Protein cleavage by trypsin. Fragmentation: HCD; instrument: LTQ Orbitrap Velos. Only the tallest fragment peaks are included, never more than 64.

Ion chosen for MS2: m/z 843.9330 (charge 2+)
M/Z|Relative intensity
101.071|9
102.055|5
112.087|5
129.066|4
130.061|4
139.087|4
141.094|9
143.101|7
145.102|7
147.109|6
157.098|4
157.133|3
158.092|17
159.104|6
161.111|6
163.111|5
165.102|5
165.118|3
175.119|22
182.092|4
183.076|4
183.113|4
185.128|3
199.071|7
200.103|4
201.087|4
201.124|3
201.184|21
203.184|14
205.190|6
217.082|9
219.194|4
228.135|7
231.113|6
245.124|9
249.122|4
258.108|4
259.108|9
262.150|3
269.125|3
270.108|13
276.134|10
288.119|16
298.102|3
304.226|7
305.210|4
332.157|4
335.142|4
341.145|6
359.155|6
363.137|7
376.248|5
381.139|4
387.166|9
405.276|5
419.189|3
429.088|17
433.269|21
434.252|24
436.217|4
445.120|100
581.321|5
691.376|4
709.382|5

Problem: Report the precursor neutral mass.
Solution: Taking the proton mass 1.00728 off the m/z and then multiplying by 2 gives 1685.851 Da.

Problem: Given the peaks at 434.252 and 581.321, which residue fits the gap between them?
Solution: Delta = 147.069; match: phenylalanine (F) (residue mass 147.068).

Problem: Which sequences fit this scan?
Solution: [+304.2054]-EFQASEAALSSSR (99%)

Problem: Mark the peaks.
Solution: 101.07: imm. Q, 102.06: imm. E, 112.09: imm. R-NH3, 158.09: y1-NH3, 175.12: y1, 245.12: y2-NH3, 262.15: y2, 305.21: tag ion, 332.16: y3-NH3, 419.19: y4-NH3, 434.25: b1, 436.22: y4, 581.32: b2, 691.38: y7, 709.38: b3

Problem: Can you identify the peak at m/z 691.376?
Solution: The ion at m/z 691.376 is y7, corresponding to the last 7 residues (AALSSSR), charge 1+.

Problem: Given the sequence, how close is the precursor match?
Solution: Error -0.8 ppm vs. calculated m/z 843.9336.

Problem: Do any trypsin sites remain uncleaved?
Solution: Zero missed sites.

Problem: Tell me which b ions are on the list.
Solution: b1, b2 and b3.